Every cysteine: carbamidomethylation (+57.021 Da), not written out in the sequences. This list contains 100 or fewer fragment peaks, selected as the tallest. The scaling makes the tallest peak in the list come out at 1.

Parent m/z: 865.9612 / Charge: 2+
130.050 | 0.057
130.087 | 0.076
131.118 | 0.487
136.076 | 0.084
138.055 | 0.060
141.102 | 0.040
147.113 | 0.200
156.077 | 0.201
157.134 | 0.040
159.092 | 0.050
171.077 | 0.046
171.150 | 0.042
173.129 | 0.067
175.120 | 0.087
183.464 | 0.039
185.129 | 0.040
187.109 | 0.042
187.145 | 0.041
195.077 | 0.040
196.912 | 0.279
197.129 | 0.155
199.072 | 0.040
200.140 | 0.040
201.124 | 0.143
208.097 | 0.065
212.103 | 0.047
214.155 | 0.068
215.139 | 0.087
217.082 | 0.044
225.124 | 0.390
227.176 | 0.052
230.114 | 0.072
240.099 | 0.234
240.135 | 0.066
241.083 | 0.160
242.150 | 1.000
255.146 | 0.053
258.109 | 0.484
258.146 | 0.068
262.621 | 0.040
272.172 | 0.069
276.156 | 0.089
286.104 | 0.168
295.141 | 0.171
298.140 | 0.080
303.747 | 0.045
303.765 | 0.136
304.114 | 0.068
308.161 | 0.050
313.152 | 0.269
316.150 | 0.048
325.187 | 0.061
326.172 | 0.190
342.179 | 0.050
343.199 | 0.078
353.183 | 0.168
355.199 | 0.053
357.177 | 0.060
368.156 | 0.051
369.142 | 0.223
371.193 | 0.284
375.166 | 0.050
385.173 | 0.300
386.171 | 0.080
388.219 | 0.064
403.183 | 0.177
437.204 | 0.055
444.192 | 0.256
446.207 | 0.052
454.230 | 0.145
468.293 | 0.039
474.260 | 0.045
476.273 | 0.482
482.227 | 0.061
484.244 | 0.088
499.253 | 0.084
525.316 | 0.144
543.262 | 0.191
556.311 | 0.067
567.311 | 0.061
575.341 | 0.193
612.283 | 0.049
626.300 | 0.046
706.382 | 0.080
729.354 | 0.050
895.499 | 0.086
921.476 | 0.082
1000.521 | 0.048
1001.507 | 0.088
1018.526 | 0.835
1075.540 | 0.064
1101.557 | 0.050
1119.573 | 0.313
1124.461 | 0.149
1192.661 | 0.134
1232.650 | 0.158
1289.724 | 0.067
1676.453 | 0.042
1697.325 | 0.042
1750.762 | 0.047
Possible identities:
  LQEQLTPSQMVSLEK 90%
Precursor mass error: +9.1 ppm; Bonds covered: 11 of 14; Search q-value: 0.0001; Order not shown by the fragments: L1-Q2, S8-Q9, S12-L13
Fragment ions: 130.087 = y1-NH3, 147.113 = y1, 214.155 = a2, 225.124 = b2-NH3, 242.150 = b2, 258.146 = y2-H2O, 276.156 = y2, 295.141 = int. PSQ-H2O, 313.152 = int. PSQ, 343.199 = a3, 353.183 = b3-H2O, 368.156 = int. QEQ-H2O, 371.193 = b3, 386.171 = int. QEQ, 444.192 = int. PSQM, 446.207 = int. SQMV, 476.273 = y4, 482.227 = b4-NH3, 499.253 = b4, 543.262 = int. PSQMV, 575.341 = y5, 706.382 = y6, 921.476 = y8, 1000.521 = y9-H2O, 1001.507 = y9-NH3, 1018.526 = y9, 1101.557 = y10-H2O, 1119.573 = y10, 1232.650 = y11

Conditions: The origin of the sample is Equus caballus. nanoLC C18 90-min gradient, Q Exactive HF data-dependent top-16 HCD, label-free quantification. Digestion protease: trypsin. The spectra were recorded on Q Exactive HF.